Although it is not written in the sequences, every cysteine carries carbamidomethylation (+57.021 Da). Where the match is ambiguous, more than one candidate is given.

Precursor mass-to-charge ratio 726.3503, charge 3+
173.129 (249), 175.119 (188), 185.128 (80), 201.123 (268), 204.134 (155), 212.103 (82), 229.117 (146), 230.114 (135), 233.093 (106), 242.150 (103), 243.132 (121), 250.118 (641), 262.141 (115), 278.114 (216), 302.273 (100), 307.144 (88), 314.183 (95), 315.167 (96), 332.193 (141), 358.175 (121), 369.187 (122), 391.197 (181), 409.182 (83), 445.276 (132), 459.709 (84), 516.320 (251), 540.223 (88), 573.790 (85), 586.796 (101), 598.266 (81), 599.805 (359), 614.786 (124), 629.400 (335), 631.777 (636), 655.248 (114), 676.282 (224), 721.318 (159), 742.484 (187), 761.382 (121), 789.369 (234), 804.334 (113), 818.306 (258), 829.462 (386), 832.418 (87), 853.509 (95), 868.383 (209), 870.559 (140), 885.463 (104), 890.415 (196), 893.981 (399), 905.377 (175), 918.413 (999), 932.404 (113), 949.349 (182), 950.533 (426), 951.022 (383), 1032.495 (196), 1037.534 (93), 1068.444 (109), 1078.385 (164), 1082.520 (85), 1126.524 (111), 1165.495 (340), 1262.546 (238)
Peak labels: 204.134 (y2 +GK); 332.193 (y3 +Q); 445.276 (y4 +L); 516.320 (y5 +A); 629.400 (y6 +L); 742.484 (y7 +L); 409.182 (b4); 540.223 (b5 +M); 655.248 (b6 +D); 818.306 (b7 +Y); 949.349 (b8 +M); 1078.385 (b9 +E); 314.183 (y3-H2O); 315.167 (y3-NH3); 853.509 (y8-NH3)
Proposed sequence: GDVHMDYMETQQLLALQGK
Chance of being right: 99%
Modifications: none; Formula: C93H149N25O31S2; Calculated monoisotopic mass: 2176.0293 Da; Cleavages seen: 12 of 18; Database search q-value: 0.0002; Source protein: Aminomethyltransferase (Esi_0046_0033, D7G1U3); Protein's organism: Ectocarpus siliculosus; Stretches of unproven order: G1-H4, T10-Q12, G18-K19

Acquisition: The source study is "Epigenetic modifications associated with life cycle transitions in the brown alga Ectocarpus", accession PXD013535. The sample was obtained from Ectocarpus siliculosus. Sample details: strain: Ec32; material: histones from isolated nuclei; extract: acid-extracted histones, SDS-PAGE gel band, protease digest. Proteins were cut into peptides with trypsin. Instrument = Q Exactive HF-X; fragmentation = HCD.